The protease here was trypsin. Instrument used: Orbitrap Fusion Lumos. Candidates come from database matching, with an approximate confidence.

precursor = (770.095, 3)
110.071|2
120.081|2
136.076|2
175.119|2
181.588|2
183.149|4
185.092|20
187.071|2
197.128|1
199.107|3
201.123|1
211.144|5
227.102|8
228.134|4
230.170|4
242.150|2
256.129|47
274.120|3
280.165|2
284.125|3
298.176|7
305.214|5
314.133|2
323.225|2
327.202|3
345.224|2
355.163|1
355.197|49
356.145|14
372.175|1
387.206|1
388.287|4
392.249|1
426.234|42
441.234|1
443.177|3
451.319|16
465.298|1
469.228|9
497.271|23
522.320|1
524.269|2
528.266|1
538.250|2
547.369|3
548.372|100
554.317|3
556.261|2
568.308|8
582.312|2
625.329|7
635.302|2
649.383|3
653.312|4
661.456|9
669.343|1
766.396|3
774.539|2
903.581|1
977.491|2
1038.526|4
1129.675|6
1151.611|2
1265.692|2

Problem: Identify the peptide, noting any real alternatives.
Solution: {"(+42.01)-AAAVAAAGAGEPLSPEELLPK(+304.21)": "confident"}

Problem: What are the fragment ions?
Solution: int. PL-CO 183.149, b2 185.092, int. GE 187.071, int. EP-CO 199.107, int. LS 201.123, int. PL 211.144, int. EP 227.102, a3 228.134, int. AAV 242.150, b3 256.129, int. PLS-H2O 280.165, int. GEP 284.125, int. PLS 298.176, tag ion 305.214, int. SPE 314.133, a4 327.202, int. AGEP 355.163, b4 355.197, int. PEE 356.145, int. EEL 372.175, b5 426.234, int. SPEE 443.177, y1 451.319, int. PEEL 469.228, b6 497.271, int. PLSPE 524.269, y2 548.372, b7 568.308, int. PEELL 582.312, b8 625.329, int. PLSPEE 653.312, y3 661.456, y4 774.539, y5 903.581, y7 1129.675

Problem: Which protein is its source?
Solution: Mitochondrial import receptor subunit TOM22 homolog (Tomm22, Q9CPQ3), residues 2 to 22.

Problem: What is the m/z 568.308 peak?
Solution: It is b7 at m/z 568.308: the first 7 residues (AAAVAAA), charge 1+.

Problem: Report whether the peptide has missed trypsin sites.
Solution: None were missed.

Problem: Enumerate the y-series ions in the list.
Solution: y1, y2, y3, y4, y5 and y7.